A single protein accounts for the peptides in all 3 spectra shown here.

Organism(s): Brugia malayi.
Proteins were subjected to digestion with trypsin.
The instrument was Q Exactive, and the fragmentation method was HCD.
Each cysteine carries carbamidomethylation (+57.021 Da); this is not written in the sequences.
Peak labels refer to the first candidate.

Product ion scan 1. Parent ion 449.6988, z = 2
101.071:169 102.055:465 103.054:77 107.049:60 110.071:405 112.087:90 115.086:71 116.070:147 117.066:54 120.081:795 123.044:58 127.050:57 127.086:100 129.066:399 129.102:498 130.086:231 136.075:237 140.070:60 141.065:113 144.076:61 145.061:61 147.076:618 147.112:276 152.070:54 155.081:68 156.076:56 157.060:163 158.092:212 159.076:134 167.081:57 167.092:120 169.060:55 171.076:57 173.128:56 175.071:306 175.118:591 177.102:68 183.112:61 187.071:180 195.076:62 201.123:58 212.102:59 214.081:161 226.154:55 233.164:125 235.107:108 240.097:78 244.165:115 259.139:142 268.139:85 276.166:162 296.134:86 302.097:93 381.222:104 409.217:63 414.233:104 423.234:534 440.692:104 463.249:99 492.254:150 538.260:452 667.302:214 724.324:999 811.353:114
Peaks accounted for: 175.118 [y1 +R], 276.166 [y2 +T], 423.234 [y3 +F], 538.260 [y4 +D], 667.302 [y5 +E], 724.324 [y6 +G], 811.353 [y7 +S], 175.071 [b2 +SS], 158.092 [y1-17], 259.139 [y2-17], 157.060 [b2-18], 214.081 [b3-18], 147.076 [a2], 440.692 [p-18(2+)], 117.066 [internal SG-28], 127.050 [internal SG-18], 145.061 [internal SG], 159.076 [internal GE-28], 169.060 [internal GE-18], 187.071 [internal GE], 302.097 [internal GED], 102.055 [imm E], 112.087 [imm R-17], 120.081 [imm F]
Best candidate: SSGEDFTR [0.99]

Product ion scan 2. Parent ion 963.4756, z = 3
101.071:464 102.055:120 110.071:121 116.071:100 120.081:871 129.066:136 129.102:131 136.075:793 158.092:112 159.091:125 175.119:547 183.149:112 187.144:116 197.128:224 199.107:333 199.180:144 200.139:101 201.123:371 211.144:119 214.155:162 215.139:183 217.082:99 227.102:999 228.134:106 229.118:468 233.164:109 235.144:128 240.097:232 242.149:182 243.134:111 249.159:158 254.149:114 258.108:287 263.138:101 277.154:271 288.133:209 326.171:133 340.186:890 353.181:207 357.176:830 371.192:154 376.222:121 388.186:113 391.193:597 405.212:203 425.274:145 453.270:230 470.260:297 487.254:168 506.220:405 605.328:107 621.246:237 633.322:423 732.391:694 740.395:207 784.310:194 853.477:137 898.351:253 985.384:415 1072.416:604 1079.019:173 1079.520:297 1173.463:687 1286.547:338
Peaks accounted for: 175.119 [y1 +R], 391.193 [y3 +SE], 506.220 [y4 +D], 621.246 [y5 +D], 784.310 [y6 +Y], 898.351 [y7 +N], 985.384 [y8 +S], 1072.416 [y9 +S], 1173.463 [y10 +T], 1286.547 [y11 +L], 1079.019 [y19(2+)], 229.118 [b2 +VE], 357.176 [b3 +Q], 470.260 [b4 +L], 633.322 [b5 +Y], 732.391 [b6 +V], 158.092 [y1-17], 201.123 [a2], 605.328 [a5], 187.144 [internal TL-28], 197.128 [internal VP], 199.107 [internal PE-28], 214.155 [internal QL-28], 215.139 [internal TL], 217.082 [internal SE], 227.102 [internal PE], 235.144 [internal YV-28], 240.097 [internal EQ-18], 242.149 [internal QL], 243.134 [internal EL], 249.159 [internal LY-28], 258.108 [internal EQ], 263.138 [internal YV], 277.154 [internal LY], 326.171 [internal VPE], 340.186 [internal PEL], 353.181 [internal EQL-18], 371.192 [internal EQL], 376.222 [internal LYV], 405.212 [internal QLY], 453.270 [internal PELI], 101.071 [imm Q], 102.055 [imm E], 120.081 [imm F], 136.075 [imm Y], 1079.520 [y19(2+) M+1]
Best candidate: VEQLYVPELIFGTLLTSSNYDDSER [0.99]

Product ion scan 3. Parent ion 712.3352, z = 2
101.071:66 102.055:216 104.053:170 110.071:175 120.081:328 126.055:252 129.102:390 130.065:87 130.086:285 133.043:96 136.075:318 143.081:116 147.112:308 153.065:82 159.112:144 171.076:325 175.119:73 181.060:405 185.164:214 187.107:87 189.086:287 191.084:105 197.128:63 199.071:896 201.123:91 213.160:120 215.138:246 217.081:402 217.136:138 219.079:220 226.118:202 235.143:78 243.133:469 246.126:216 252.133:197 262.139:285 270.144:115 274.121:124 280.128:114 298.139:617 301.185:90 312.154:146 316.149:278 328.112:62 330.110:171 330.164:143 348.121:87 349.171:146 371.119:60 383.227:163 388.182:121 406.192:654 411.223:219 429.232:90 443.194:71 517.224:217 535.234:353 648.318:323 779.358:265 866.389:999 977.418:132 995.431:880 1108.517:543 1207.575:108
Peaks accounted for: 147.112 [y1 +K], 262.139 [y2 +D], 349.171 [y3 +S], 406.192 [y4 +G], 535.234 [y5 +E], 648.318 [y6 +L], 779.358 [y7 +M], 866.389 [y8 +S], 995.431 [y9 +E], 1108.517 [y10 +L], 1207.575 [y11 +V], 217.081 [b2 +ES], 316.149 [b3 +V], 429.232 [b4 +L], 129.102 [y1-18], 130.086 [y1-17], 388.182 [y4-18], 517.224 [y5-18], 977.418 [y9-18], 199.071 [b2-18], 298.139 [b3-18], 411.223 [b4-18], 102.055 [a1], 189.086 [a2], 159.112 [internal SV-28], 185.164 [internal VL-28], 187.107 [internal SV], 191.084 [internal SM-28], 213.160 [internal VL], 215.138 [internal LE-28], 219.079 [internal SM], 243.133 [internal LE], 312.154 [internal LES-18], 330.110 [internal ESM-18], 330.164 [internal LES], 348.121 [internal ESM], 104.053 [imm M]
Best candidate: ESVLESMLEGSDK [0.99]

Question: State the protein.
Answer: DNA topoisomerase 2 (Bm5019, A0A0J9XU95).